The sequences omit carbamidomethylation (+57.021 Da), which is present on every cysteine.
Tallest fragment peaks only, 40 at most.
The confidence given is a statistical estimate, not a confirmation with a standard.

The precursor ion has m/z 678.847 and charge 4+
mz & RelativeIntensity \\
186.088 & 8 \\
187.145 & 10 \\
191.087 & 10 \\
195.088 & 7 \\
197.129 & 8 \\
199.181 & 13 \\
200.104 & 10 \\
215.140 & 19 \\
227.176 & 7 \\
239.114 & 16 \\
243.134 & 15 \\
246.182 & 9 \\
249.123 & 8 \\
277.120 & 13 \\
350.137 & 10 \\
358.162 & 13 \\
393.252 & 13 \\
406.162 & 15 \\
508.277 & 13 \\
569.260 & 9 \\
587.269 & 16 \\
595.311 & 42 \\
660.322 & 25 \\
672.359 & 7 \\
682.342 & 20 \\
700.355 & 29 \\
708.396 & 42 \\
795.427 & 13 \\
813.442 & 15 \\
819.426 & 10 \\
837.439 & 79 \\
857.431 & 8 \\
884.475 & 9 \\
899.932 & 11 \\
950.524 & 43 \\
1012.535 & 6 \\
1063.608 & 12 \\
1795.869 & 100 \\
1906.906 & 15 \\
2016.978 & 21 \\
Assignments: 246.18 (y2); 393.25 (y3); 197.13 (y3²⁺); 508.28 (y4); 595.31 (y5); 708.40 (y6); 837.44 (y7); 950.52 (y8); 1063.61 (y9); 215.14 (b2); 587.27 (b5); 700.36 (b6); 813.44 (b7); 884.48 (b8); 1012.54 (b9); 819.43 (y7-H2O); 569.26 (b5-H2O); 682.34 (b6-H2O); 795.43 (b7-H2O); 187.15 (a2); 672.36 (a6); 199.18 (LL-CO internal); 200.10 (AQ internal); 227.18 (LL internal); 243.13 (EL internal); 249.12 (FE-CO internal); 277.12 (FE internal); 350.14 (SDF internal); 358.16 (DEL internal); 406.16 (FEE internal)
Interpretation: LTQDELLAQFEEMTLIELSDFVK - 0.99
Elemental formula: C122H194N26O41S
Monoisotopic mass: 2711.3616 Da
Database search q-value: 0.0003
Taxon: Streptomyces rimosus
Residues whose order the peaks leave open: L1-T2, Q3-E5, F10-T14, V22-K23

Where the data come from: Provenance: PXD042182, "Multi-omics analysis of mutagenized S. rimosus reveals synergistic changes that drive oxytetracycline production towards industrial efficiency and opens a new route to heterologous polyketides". Organism(s): Streptomyces rimosus subsp. rimosus. Sample details: material: cells. Proteolytic enzyme: trypsin. Which instrument? Q Exactive HF. Where isotope peaks gave a fragment's charge, it was converted to its singly charged m/z.